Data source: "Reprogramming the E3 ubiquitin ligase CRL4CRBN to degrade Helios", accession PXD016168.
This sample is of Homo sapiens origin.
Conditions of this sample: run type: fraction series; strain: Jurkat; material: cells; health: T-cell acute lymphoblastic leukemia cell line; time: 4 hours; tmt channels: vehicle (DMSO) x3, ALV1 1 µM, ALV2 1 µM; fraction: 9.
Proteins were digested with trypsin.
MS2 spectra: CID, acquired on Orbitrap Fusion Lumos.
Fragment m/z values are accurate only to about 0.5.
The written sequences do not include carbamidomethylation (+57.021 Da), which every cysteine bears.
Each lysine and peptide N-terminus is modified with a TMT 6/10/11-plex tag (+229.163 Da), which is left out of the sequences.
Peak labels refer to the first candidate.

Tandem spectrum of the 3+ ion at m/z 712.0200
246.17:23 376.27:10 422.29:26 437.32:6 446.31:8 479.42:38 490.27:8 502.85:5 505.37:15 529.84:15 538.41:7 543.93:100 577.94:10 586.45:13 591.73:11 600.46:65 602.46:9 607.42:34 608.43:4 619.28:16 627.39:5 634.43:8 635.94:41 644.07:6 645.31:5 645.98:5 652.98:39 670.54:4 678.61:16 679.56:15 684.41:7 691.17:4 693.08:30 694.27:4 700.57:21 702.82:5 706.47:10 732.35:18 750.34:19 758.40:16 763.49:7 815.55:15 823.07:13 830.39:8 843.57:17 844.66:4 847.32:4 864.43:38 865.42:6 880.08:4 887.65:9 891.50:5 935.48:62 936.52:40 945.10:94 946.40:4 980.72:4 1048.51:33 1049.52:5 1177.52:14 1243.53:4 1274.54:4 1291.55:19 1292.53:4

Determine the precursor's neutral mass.
2133.038 Da, where the mass equals 3 times (m/z − 1.00728).

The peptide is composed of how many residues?
Residues: 16.

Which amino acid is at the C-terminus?
The residue is arginine (R).

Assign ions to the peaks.
y2 at 246.17 | y4 at 490.27 | y5 at 619.28 | y6 at 750.34 | y7 at 864.43 | y8 at 935.48 | y9 at 1048.51 | y10 at 1177.52 | y11 at 1291.55 | b3 at 607.42 | b4 at 706.47 | b5 at 843.57 | b5++ at 422.29 | b6++ at 479.42 | b7++ at 543.93 | b8++ at 600.46 | b9++ at 635.94 | b10++ at 693.08 | b11++ at 758.40 | b12++ at 823.07 | b13++ at 887.65 | b14++ at 945.10 | b15++ at 980.72 | y6-H2O at 732.35 | y7-NH3 at 847.32 | y11-NH3 at 1274.54 | a5 at 815.55 | b3 13C at 608.43 | b5 13C at 844.66 | y7 13C at 865.42 | y8 13C at 936.52 | y9 13C at 1049.52 | y11 13C at 1292.53

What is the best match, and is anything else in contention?
LTYVHNELANMEEDAR
Reliability: 0.99

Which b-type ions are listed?
b3, b4, b5, b6, b7, b8, b9, b10, b11, b12, b13, b14 and b15.